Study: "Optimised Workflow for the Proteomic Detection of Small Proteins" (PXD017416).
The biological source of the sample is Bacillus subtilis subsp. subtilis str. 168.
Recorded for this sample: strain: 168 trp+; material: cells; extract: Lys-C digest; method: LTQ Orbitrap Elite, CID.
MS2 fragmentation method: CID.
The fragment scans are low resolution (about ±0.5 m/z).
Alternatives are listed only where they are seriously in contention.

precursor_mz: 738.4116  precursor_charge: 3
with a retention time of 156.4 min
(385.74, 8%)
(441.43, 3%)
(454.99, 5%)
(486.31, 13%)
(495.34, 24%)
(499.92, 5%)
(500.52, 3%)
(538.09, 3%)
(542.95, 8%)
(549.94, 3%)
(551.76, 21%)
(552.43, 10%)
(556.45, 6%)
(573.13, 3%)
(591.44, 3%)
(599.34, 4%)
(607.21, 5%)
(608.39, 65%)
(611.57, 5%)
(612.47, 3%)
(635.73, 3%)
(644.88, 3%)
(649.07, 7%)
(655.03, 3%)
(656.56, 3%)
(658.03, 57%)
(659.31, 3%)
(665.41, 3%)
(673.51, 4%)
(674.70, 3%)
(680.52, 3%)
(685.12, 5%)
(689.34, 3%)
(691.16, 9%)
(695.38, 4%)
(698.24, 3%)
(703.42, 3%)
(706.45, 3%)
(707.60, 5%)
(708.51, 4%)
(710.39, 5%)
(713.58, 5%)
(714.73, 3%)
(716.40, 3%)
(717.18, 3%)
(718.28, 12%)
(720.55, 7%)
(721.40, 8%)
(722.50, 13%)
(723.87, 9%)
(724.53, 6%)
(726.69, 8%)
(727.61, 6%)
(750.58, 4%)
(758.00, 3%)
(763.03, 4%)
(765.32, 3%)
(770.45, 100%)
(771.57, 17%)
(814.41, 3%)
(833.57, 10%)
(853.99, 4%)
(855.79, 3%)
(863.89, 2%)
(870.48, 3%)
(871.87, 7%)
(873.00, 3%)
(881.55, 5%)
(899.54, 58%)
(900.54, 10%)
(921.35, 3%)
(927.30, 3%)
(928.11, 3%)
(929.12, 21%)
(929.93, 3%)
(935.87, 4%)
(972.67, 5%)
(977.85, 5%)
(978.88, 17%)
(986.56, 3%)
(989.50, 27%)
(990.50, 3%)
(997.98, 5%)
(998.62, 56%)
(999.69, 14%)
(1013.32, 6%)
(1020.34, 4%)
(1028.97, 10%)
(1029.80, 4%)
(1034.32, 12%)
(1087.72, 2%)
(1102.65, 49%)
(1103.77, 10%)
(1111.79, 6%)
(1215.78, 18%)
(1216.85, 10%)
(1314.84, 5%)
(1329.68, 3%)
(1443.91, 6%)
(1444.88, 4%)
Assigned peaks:
y6	673.51
y7	770.45
y8	899.54
y9	998.62
y9++	499.92
y10++	556.45
y12++	691.16
y16++	929.12
y17++	978.88
y18++	1028.97
b7	833.57
b8	989.50
b8++	495.34
b9	1102.65
b9++	551.76
b10	1215.78
b10++	608.39
b11	1314.84
b11++	658.03
b12	1443.91
b12++	722.50
b18++	1034.32
y8-H2O	881.55
b6-H2O	716.40
b8-H2O++	486.31
y7 isotope	771.57
y8 isotope	900.54
b8 isotope	990.50
y9 isotope	999.69
b9 isotope	1103.77
b10 isotope	1216.85
b12 isotope	1444.88
Shortlist:
1. (+43.01)-LTVDDFVRILVEPDNALLK	0.75
2. other	0.25
Observed mass: 2212.213 Da